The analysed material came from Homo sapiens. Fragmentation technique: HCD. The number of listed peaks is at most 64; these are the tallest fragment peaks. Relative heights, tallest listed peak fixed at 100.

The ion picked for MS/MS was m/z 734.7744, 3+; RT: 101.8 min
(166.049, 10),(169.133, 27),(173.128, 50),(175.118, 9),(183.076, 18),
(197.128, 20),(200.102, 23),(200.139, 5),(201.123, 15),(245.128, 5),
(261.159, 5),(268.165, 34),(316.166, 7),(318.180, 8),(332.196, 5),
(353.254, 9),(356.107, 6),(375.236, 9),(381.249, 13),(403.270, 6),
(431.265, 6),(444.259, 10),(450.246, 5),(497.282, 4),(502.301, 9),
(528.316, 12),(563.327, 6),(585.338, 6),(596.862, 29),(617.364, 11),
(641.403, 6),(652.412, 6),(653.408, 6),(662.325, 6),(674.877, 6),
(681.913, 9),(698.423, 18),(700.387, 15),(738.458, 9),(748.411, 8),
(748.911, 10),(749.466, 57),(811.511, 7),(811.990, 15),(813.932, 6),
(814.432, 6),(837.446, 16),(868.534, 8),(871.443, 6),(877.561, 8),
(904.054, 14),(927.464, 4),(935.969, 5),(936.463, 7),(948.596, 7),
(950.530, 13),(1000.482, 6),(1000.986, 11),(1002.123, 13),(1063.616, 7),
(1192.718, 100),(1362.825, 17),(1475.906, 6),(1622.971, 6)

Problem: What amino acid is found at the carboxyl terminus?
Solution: Arginine (R).

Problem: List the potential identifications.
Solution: AQPVAIFLGIPFAKPPLGPLR
Confidence: 0.99
Other possibilities: nothing close

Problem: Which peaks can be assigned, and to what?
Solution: 169.133 [int PV-CO], 175.118 [y1], 183.076 [b2-NH3], 197.128 [int PV], 200.102 [b2], 200.139 [int AK], 245.128 [int PF], 261.159 [int IF], 268.165 [int PVA], 316.166 [int PFA], 318.180 [int FLG], 332.196 [int AIF], 375.236 [y7++], 381.249 [int PVAI], 431.265 [int VAIF], 444.259 [int PFAK], 528.316 [int PVAIF], 596.862 [y11++], 641.403 [int PVAIFL], 652.412 [y6], 653.408 [y12++], 681.913 [y13++], 738.458 [y14++], 749.466 [y7], 811.990 [y15++], 868.534 [y16++], 877.561 [y8], 904.054 [y17++], 948.596 [y9], 1192.718 [y11], 1362.825 [y13], 1475.906 [y14], 1622.971 [y15]

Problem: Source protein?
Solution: Liver carboxylesterase 1 (CES1, P23141), residues 44 to 64.

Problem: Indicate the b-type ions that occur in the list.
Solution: b2.